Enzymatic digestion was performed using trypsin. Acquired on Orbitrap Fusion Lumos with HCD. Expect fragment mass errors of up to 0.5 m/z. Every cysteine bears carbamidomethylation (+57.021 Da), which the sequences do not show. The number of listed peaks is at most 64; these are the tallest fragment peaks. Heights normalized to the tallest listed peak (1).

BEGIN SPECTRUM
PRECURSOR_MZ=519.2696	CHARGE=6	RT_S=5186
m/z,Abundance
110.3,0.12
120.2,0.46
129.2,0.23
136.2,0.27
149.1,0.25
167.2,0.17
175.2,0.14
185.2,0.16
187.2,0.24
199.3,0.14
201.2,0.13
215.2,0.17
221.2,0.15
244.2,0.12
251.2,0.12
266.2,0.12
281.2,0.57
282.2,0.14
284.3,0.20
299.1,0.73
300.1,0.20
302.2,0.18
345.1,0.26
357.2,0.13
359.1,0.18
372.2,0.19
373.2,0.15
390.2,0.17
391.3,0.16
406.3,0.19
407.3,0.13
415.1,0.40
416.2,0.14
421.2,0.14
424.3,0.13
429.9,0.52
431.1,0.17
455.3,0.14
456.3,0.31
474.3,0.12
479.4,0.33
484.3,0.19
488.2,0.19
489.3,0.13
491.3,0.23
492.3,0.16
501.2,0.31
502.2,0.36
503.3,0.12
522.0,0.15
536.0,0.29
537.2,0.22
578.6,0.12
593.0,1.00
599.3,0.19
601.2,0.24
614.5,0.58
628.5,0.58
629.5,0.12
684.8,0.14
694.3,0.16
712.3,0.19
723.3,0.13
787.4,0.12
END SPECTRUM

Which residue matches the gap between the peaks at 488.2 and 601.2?
Observed 113.0, residue mass 113.1, matched to leucine or isoleucine (L/I).

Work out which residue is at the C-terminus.
Lysine, written K.

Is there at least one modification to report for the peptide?
Yes, the peptide has oxidation on M26.

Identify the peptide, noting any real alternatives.
SDRIDRDVINALIAGHFADPFSVLGM[Oxidation]HK
Conf.: 0.99
Other candidates: none

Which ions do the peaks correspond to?
- b10^2, 593.0
- b11^2, 628.5
- b7^2, 429.9
- Imm-F, 120.2
- b8^2, 479.4
- b9^2, 536.0
- y5, 601.2
- y2, 284.3
- y4, 488.2
- b6^2, 372.2
- b3, 359.1
- y7, 787.4
- Imm-H, 110.3

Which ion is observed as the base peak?
The peak at m/z 593.0 is the ion b10^2, which here means the first 10 residues (SDRIDRDVIN), charge 2+.

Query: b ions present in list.
b3, b6, b7, b8, b9, b10 and b11.

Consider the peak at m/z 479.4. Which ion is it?
m/z: 479.4 | Ion: b8^2 | Description: the first 8 residues (SDRIDRDV), charge 2+

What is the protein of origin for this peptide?
1,4-alpha-glucan branching enzyme GlgB (glgB, Q8X6X6), residues 2 to 29.